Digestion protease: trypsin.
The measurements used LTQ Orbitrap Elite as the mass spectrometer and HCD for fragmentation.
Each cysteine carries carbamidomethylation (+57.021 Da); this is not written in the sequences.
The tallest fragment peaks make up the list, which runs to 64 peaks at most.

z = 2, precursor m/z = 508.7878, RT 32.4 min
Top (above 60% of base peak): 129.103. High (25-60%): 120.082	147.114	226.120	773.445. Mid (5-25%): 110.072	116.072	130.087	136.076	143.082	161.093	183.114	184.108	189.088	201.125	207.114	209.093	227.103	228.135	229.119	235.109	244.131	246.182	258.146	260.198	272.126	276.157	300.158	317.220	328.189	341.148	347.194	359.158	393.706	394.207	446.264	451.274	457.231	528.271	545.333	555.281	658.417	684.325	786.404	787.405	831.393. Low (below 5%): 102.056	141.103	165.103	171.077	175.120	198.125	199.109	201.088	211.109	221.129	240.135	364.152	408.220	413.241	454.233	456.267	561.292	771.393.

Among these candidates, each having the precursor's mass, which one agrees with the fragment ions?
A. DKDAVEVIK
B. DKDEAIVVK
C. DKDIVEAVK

C, i.e. DKDIVEAVK. Count of matched b and y ions: 7 for A, 8 for B and 11 for C.

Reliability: 99%
Fragment matches:
102.056	immonium E
129.103	y1-18
130.087	y1-17
147.114	y1
226.120	b2-18
227.103	b2-17
244.131	b2
246.182	y2
300.158	int. VEA
317.220	y3
328.189	int. DIV
341.148	b3-18
359.158	b3
413.241	int. IVEA
446.264	y4
451.274	y8^2+
454.233	b4-18
457.231	int. DIVE
545.333	y5
658.417	y6
771.393	b7
773.445	y7